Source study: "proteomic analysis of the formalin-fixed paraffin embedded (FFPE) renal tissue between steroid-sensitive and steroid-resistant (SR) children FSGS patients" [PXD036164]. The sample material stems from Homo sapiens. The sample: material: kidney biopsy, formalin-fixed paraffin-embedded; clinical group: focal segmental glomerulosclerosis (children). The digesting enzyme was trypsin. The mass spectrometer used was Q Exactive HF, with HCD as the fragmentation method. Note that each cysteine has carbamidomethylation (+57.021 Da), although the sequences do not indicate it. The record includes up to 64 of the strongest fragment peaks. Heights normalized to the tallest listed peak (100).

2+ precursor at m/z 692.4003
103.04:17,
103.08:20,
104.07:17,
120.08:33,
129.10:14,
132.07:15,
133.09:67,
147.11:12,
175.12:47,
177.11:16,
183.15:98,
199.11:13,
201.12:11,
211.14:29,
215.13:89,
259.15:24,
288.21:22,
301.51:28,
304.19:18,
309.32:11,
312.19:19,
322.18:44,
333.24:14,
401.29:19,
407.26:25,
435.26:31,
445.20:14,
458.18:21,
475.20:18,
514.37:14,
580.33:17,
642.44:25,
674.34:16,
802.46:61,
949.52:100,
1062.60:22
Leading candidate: (-17.03)-QLPIFCQLILR
Confidence: 99%
Not ruled out: none close
Molecular formula: C65H106N16O15S
Calculated mass: 1382.7744 Da
Precursor error: +8.4 ppm
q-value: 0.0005
Neutral mass: 1382.786 Da
Order not shown by the fragments: Q1-L2
Assignments: 120.08 = imm F, 175.12 = y1, 183.15 = internal-LP-CO, 211.14 = internal-LP, 288.21 = y2, 322.18 = b3, 401.29 = y3, 407.26 = a4, 435.26 = b4, 514.37 = y4, 580.33 = y9++, 642.44 = y5, 802.46 = y6, 949.52 = y7, 1062.60 = y8